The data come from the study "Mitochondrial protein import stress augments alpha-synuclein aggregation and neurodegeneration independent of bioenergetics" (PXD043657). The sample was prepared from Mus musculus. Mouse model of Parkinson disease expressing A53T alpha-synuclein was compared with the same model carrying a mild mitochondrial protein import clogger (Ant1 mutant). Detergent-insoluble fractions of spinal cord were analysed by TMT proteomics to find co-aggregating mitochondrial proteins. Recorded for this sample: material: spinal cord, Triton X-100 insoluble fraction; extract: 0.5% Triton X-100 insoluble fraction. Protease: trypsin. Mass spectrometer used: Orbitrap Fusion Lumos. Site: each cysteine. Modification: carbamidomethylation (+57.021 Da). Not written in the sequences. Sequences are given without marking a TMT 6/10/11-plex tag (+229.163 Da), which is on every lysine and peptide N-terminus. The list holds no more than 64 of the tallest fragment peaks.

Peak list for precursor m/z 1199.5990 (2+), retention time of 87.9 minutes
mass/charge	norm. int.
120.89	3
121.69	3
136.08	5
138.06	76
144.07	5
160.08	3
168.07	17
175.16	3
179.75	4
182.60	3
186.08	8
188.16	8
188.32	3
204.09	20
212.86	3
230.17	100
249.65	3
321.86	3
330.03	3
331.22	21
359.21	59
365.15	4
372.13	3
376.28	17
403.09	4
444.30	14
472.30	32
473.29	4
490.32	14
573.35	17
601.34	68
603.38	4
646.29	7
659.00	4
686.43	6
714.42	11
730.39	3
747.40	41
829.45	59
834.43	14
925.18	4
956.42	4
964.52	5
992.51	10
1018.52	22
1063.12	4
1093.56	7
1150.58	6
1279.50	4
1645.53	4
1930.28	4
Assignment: EIEIDYTGTEPSSPCNK, probability 99%
Modified residues: only the fixed ones
Theoretical neutral mass: 2397.1776 Da
Matched intensity: 71%
Backbone bonds with an ion: 13 of 16
Protein: Cell cycle control protein 50A (Tmem30a, Q8VEK0)
Location: 77-93
Species: Mus musculus
Precursor neutral mass: 2397.183 Da
Stretches of unproven order: T9-E10, P11-S12, P14-C15
Labelled peaks:
376.28	y1
490.32	y2
747.40	y4
834.43	y5
1018.52	y7
359.21	b1
472.30	b2
601.34	b3
714.42	b4
829.45	b5
992.51	b6
1093.56	b7
1150.58	b8
473.29	y2-NH3
331.22	a1
444.30	a2
573.35	a3
686.43	a4
964.52	a6
372.13	int(PCN)
136.08	immonium Y
230.17	cleaved tag